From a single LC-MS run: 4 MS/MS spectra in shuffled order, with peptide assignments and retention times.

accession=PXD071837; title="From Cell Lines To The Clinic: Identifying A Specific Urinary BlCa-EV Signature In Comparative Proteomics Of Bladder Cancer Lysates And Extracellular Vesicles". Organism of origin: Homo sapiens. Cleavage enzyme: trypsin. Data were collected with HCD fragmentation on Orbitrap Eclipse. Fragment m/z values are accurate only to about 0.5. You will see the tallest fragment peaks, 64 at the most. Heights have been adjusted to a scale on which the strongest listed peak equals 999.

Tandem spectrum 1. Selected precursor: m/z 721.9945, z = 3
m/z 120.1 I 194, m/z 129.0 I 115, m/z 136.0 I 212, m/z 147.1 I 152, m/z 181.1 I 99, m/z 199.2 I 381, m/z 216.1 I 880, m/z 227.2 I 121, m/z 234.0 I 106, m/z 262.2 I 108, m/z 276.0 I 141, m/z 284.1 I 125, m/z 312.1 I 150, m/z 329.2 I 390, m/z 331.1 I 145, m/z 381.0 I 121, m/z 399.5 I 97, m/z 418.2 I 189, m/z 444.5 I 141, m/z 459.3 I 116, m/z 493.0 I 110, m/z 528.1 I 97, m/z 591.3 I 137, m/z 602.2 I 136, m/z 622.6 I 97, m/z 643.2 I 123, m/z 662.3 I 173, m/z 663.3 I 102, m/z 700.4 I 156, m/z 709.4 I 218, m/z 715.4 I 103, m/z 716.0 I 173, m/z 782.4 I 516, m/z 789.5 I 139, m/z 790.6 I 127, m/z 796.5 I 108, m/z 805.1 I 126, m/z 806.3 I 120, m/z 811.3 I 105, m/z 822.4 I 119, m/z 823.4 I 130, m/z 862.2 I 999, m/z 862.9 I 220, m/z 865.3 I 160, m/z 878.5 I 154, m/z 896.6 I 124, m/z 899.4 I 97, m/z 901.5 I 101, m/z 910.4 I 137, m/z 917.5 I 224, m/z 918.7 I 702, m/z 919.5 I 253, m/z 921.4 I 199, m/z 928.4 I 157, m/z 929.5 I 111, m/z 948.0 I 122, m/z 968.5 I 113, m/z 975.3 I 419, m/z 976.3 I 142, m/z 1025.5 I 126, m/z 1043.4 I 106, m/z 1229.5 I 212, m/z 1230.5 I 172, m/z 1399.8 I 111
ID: SQLLC[+57.0215]YGLWDHEEDSPSK (99%)
Assigned peaks: 147.1 (y1+), 234.0 (y2+), 331.1 (y3+), 418.2 (y4+), 662.3 (y6+), 928.4 (y8+), 1043.4 (y9+), 1229.5 (y10+), 700.4 (y12++), 862.2 (y14++), 918.7 (y15++), 975.3 (y16++), 216.1 (b2+), 329.2 (b3+), 602.2 (b5+), 822.4 (b7+), 129.0 (y1-H2O+), 910.4 (y8-H2O+), 312.1 (b3-NH3+), 917.5 (b15++ or b8-H2O+), 716.0 (p-H2O+++), 136.0 (immonium Y), 929.5 (y8+ M+1), 1230.5 (y10+ M+1)
Eluted at 86.1 min

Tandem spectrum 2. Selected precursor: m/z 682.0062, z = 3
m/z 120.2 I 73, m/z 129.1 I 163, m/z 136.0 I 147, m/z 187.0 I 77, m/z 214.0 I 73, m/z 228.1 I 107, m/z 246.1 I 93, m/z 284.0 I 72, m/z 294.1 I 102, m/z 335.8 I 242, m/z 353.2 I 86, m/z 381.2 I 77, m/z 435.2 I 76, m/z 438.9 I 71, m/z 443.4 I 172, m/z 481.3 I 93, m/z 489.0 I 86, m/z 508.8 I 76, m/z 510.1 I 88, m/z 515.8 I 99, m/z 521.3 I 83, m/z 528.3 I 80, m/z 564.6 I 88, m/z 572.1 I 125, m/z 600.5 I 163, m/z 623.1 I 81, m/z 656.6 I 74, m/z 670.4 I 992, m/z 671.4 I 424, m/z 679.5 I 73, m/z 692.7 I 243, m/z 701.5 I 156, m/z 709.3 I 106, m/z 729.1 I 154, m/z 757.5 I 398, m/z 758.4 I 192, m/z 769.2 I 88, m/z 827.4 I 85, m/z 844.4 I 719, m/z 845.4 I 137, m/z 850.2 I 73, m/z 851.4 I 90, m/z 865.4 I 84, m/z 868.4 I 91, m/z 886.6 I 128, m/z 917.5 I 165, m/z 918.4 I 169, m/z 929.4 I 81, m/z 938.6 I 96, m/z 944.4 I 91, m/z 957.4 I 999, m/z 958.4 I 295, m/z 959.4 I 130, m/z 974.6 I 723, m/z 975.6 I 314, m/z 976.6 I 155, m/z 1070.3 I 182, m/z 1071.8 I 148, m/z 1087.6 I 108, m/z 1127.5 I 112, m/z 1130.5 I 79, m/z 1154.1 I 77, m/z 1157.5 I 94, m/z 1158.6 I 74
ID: KQDLDEDLLGC[+57.0215]SPGDLLR (99%)
Assigned peaks: 670.4 (y6+), 335.8 (y6++), 757.5 (y7+), 917.5 (y8+), 974.6 (y9+), 1087.6 (y10+), 129.1 (b2++), 844.4 (b7+), 957.4 (b8+), 1127.5 (b10+), 564.6 (b10++), 827.4 (b7-NH3+), 671.4 (y6+ M+1), 758.4 (y7+ M+1), 845.4 (b7+ M+1), 958.4 (b8+ M+1), 975.6 (y9+ M+1)
Eluted at 99.7 min

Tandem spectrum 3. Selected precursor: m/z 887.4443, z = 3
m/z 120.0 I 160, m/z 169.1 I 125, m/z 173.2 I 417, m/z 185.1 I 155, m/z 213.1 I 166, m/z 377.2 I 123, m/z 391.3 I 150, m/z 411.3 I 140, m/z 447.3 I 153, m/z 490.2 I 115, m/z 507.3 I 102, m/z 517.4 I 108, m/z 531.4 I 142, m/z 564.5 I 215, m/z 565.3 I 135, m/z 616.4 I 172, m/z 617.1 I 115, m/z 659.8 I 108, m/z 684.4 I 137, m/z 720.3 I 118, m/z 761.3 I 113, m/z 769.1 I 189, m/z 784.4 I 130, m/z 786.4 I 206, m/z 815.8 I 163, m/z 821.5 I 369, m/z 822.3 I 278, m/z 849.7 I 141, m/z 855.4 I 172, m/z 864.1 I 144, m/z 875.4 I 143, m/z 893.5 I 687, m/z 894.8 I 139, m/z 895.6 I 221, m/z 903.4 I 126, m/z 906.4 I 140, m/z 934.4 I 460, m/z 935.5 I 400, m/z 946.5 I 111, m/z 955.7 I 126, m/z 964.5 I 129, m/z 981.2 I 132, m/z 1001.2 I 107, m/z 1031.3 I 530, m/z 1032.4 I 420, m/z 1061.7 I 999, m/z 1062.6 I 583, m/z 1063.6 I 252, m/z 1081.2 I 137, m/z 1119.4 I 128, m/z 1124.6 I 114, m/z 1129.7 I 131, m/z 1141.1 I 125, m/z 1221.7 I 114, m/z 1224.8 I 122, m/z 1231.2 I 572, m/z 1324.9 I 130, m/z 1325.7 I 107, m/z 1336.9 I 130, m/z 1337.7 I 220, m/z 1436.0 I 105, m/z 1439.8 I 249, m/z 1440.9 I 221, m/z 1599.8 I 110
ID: SIEDGYRLPPPVDC[+57.0215]PAPLYELMK (99%)
Assigned peaks: 391.3 (y3+), 893.5 (y7+), 447.3 (y7++), 964.5 (y8+), 1061.7 (y9+), 531.4 (y9++), 1221.7 (y10+), 1336.9 (y11+), 815.8 (y14++), 864.1 (y15++), 821.5 (b7+), 411.3 (b7++), 934.4 (b8+), 1031.3 (b9+), 1324.9 (b12+), 1439.8 (b13+), 720.3 (b13++), 1599.8 (b14+), 946.5 (y8-H2O+), 173.2 (a2+), 875.4 (b16-H2O++ or y7-H2O+), 1032.4 (b9+ M+1), 1062.6 (y9+ M+1), 1325.7 (b12+ M+1), 1440.9 (b13+ M+1)
Eluted at 112.1 min

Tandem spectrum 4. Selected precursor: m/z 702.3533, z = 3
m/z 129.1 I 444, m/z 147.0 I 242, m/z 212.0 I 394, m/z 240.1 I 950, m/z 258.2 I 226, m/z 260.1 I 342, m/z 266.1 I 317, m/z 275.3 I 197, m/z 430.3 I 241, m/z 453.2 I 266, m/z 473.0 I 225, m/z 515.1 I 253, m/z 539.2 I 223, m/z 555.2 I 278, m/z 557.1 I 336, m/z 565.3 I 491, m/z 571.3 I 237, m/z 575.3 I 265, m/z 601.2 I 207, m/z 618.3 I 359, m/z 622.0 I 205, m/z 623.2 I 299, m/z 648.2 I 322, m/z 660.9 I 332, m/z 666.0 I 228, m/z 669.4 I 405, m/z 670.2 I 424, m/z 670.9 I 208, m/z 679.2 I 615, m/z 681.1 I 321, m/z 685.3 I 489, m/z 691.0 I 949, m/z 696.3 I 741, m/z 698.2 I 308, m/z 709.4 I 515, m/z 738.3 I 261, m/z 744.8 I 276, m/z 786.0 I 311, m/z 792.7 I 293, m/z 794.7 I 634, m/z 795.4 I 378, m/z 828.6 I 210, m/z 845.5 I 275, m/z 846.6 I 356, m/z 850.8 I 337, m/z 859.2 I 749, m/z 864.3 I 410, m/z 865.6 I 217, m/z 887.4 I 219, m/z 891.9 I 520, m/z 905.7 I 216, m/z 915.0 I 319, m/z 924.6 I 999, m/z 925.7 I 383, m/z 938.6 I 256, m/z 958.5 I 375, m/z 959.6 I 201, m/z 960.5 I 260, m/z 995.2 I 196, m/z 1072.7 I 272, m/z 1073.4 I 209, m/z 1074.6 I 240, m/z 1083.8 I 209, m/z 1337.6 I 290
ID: EQMELHHQNLNLQETLK (99%)
Assigned peaks: 147.0 (y1+), 260.1 (y2+), 618.3 (y5+), 845.5 (y7+), 958.5 (y8+), 1072.7 (y9+), 1337.6 (y11+), 669.4 (y11++), 738.3 (y12++), 794.7 (y13++), 859.2 (y14++), 924.6 (y15++), 258.2 (b2+), 744.8 (b12++), 539.2 (b13+++), 129.1 (y1-H2O+), 887.4 (b7-H2O+), 622.0 (b10-H2O++), 601.2 (y10++ or y5-NH3+), 696.3 (p-H2O+++), 959.6 (y8+ M+1)
Eluted at 64.2 min